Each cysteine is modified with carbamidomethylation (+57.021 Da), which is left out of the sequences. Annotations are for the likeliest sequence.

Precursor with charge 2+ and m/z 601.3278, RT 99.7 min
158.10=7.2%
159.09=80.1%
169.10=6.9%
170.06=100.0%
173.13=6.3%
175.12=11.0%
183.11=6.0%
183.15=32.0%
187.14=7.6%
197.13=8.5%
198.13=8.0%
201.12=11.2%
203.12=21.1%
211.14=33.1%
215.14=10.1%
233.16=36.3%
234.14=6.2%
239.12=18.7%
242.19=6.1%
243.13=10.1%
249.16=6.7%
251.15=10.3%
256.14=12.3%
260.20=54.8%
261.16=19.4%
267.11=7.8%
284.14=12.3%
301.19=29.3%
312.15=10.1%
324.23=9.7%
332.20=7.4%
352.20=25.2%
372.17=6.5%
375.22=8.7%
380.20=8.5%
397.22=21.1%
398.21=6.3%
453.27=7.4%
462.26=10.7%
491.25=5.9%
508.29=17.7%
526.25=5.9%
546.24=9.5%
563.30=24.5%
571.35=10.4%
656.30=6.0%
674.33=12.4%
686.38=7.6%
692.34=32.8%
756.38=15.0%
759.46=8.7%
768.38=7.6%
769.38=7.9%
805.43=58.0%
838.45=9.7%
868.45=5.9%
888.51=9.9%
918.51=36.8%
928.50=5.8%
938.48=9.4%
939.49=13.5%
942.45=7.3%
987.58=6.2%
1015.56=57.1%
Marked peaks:
159.09	W immonium
183.15	int(PL-CO)
211.14	int(PL)
215.14	int(IE-CO)
242.19	y2-H2O
243.13	int(IE)
256.14	a2
260.20	y2
284.14	b2
324.23	int(PLI)
375.22	y3
397.22	b3
453.27	int(PLIE)
462.26	y4
508.29	y9 2+
563.30	y5
674.33	y6-H2O
692.34	y6
805.43	y7
918.51	y8
942.45	b8
1015.56	y9
Leading candidate: WPLIETSDLK
ID confidence: firm
Could also be: nothing close
Modified residues: none
Theoretical neutral mass: 1200.6390 Da
Mass error: +1.7 ppm
Share of listed intensity explained: 51%
Bond coverage: 8 of 9
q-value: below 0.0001
Measured neutral mass: 1200.641 Da

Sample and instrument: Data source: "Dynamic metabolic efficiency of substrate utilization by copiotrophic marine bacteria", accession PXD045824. The study's record names Alteromonas macleodii and Ruegeria pomeroyi DSS-3. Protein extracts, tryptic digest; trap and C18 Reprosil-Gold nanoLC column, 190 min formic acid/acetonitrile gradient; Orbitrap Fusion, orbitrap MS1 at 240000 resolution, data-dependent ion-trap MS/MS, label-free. The sample: strain: DSS-3; material: cells; medium: acetate. For digestion, trypsin was used. Mass spectrometer: Orbitrap Fusion.